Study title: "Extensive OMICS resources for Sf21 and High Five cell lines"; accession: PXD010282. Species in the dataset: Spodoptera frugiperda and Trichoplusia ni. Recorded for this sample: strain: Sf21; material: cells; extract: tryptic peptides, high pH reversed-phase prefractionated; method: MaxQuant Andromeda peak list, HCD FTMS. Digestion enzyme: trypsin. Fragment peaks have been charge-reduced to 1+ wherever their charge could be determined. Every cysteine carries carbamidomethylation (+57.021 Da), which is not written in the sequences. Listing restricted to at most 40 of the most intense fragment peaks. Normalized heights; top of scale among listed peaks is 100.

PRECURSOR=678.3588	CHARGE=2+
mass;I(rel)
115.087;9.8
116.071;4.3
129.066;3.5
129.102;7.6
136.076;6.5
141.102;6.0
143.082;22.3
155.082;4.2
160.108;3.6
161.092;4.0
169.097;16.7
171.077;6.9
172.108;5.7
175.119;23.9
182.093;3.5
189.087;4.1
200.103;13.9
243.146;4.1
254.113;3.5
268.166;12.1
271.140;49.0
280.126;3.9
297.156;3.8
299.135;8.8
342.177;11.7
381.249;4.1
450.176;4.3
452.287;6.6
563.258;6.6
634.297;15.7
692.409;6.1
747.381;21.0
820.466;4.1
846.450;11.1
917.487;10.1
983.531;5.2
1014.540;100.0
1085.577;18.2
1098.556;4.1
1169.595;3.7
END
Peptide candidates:
1. AAQAPAVLALCDR, very strong, 99%
PTMs: only the fixed ones; Elemental formula: C57H98N18O18S; Calculated monoisotopic mass: 1354.7027 Da; Precursor mass error: +0.2 ppm; Residues whose order the peaks leave open: C11-D12
Fragment ions: 175.119 = y1, 450.176 = y3, 563.258 = y4, 634.297 = y5, 747.381 = y6, 846.450 = y7, 917.487 = y8, 1014.540 = y9, 1085.577 = y10, 143.082 = b2, 271.140 = b3, 342.177 = b4, 254.113 = b3-NH3, 115.087 = a2, 243.146 = a3, 141.102 = internal AP-CO, 169.097 = internal AP, 172.108 = internal AQ-CO, 200.103 = internal AQ, 268.166 = internal PAV, 297.156 = internal QAP, 381.249 = internal PAVL, 452.287 = internal PAVLA